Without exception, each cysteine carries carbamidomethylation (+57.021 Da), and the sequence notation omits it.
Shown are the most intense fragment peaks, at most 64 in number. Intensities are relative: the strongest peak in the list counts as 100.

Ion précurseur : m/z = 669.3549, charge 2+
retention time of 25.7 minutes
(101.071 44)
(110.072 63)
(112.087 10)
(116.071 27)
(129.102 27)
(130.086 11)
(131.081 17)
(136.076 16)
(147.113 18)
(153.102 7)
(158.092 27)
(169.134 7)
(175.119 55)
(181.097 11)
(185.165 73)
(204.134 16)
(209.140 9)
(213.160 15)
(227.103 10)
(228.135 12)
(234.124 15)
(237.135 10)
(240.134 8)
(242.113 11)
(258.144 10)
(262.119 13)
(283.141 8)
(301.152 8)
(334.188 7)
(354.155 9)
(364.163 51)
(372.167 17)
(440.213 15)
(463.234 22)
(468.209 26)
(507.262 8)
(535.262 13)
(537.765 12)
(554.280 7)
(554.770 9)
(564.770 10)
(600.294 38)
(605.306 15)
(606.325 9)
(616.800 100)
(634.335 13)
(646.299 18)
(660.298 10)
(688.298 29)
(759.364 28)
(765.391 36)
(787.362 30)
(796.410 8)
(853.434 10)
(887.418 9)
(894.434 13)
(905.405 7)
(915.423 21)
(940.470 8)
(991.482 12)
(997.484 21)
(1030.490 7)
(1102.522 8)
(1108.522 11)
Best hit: LVQGSGPVHVCGK - 0.99
Modified residues: only the fixed ones | Calculated mass: 1336.6922 Da | Precursor error: +2.3 ppm | Matched intensity: 38% | Protein match: GEO09167p1 (Nph, Q9VAC4) | Location: 100-112
What each peak is: 101.07 -> Q immonium, 110.07 -> H immonium, 129.10 -> y1-18, 130.09 -> y1-17, 147.11 -> y1, 185.17 -> a2, 204.13 -> y2, 213.16 -> b2, 242.11 -> internal SGP, 334.19 -> internal PVH, 364.16 -> y3, 463.23 -> y4, 554.28 -> y11-18^2+, 554.77 -> y11-17^2+, 600.29 -> y5, 796.41 -> y7, 853.43 -> y8, 940.47 -> y9, 997.48 -> y10, 1108.52 -> y11-17

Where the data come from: Species: Drosophila melanogaster. The digest was prepared with trypsin. The peptide ions were fragmented by HCD; the mass spectrometer was Q Exactive.